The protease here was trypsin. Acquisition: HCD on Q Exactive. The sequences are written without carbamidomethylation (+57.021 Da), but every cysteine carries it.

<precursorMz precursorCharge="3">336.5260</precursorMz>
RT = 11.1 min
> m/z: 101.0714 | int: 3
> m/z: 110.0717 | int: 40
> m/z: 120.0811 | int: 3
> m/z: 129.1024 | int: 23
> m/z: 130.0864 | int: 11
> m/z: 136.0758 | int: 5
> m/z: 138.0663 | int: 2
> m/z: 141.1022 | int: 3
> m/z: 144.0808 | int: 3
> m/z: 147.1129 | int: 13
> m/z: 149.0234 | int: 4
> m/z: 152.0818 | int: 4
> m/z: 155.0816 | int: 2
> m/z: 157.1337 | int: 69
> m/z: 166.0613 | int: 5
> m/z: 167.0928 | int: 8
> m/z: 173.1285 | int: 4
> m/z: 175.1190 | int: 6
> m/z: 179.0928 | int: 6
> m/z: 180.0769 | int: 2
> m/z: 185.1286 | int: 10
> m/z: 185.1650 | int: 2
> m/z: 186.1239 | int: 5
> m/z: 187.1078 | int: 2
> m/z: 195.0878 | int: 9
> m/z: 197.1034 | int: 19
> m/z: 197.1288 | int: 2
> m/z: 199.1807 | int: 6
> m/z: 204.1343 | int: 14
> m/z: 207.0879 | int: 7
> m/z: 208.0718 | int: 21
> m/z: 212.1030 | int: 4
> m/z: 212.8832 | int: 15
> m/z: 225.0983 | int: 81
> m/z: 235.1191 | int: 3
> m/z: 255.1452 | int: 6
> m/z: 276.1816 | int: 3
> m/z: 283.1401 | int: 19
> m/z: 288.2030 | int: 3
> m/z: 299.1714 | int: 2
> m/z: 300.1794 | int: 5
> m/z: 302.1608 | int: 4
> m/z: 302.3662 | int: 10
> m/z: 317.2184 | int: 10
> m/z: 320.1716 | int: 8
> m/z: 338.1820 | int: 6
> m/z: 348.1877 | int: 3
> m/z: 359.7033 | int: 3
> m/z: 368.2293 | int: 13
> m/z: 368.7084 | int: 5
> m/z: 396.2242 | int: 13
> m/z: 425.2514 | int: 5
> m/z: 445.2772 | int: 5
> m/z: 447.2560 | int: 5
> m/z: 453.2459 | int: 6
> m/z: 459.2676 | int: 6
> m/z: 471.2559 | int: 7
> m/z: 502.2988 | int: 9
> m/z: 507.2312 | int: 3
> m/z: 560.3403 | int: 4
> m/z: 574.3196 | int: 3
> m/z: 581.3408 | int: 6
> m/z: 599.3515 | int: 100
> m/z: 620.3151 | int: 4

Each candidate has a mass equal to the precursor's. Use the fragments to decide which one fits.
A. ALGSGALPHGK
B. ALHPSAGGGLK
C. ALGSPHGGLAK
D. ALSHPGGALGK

D
Count the b and y ions that match: 3 for A, 4 for B, 4 for C and 10 for D.

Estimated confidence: secure, 99%
Peak identities:
| m/z | ion |
|---|---|
| 147.11 | y1 +K |
| 204.13 | y2 +G |
| 317.22 | y3 +L |
| 445.28 | y5 +GA |
| 502.30 | y6 +G |
| 599.35 | y7 +P |
| 300.18 | y7 2+ |
| 368.71 | y8 2+ +H |
| 185.13 | b2 +AL |
| 620.32 | b7 |
| 129.10 | y1-H2O |
| 130.09 | y1-NH3 |
| 186.12 | y2-H2O |
| 187.11 | y2-NH3 |
| 157.13 | a2 |
| 155.08 | internal PG |
| 197.10 | internal SH-CO |
| 207.09 | internal SH-H2O |
| 212.10 | internal PGG |
| 225.10 | internal SH |
| 235.12 | internal HP |
| 283.14 | internal PGGA |
| 299.17 | internal GGAL |
| 320.17 | internal LSH-H2O |
| 338.18 | internal LSH |
| 396.22 | internal PGGAL |
| 453.25 | internal PGGALG |
| 110.07 | immonium H |